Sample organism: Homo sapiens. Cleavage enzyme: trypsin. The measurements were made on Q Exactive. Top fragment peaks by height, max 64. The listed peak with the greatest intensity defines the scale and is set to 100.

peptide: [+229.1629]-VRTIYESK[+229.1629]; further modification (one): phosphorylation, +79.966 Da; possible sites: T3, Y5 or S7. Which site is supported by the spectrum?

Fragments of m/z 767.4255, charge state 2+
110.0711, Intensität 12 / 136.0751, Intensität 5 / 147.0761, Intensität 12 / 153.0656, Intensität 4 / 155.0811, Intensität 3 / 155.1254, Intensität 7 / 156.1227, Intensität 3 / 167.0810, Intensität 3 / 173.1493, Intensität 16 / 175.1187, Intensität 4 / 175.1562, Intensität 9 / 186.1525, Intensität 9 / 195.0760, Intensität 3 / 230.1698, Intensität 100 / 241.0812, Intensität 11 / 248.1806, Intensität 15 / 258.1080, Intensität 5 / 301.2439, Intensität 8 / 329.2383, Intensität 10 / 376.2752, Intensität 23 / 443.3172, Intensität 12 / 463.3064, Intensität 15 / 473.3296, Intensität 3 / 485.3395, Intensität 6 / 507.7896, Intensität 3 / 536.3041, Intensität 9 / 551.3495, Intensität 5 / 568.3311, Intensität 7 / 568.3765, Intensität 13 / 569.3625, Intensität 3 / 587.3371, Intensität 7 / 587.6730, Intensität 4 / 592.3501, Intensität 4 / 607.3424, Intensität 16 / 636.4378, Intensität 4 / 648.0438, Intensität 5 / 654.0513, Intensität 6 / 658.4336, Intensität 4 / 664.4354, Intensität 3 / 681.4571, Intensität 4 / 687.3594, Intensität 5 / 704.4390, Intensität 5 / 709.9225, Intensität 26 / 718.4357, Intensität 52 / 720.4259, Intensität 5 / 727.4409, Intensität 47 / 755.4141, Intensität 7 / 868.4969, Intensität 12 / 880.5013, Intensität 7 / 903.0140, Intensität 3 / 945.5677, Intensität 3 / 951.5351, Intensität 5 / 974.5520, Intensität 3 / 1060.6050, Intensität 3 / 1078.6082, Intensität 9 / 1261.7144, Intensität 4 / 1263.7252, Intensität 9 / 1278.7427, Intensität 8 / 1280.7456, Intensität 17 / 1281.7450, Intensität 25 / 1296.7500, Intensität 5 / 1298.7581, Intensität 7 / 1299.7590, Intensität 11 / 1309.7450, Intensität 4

A fit to y4 at 755.4141 and y5 at 868.4969 is obtained with T3 and not with Y5. Ion evidence (y2 at 463.3064, y4 at 755.4141 and y5 at 868.4969) fits T3, not S7. The peptide is [+229.1629]-VRT[+79.9663]IYESK[+229.1629]; the site is T3.

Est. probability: 99%
Peak identities: 136.0751 = imm Y; 230.1698 = whole tag; 301.2439 = a1; 329.2383 = b1; 376.2752 = y1; 463.3064 = y2; 485.3395 = b2; 568.3765 = b3-H3PO4; 592.3501 = y3; 681.4571 = b4-H3PO4; 718.4357 = precursor-H3PO4++; 755.4141 = y4; 868.4969 = y5; 951.5351 = y6-H3PO4; 1060.6050 = b7-H3PO4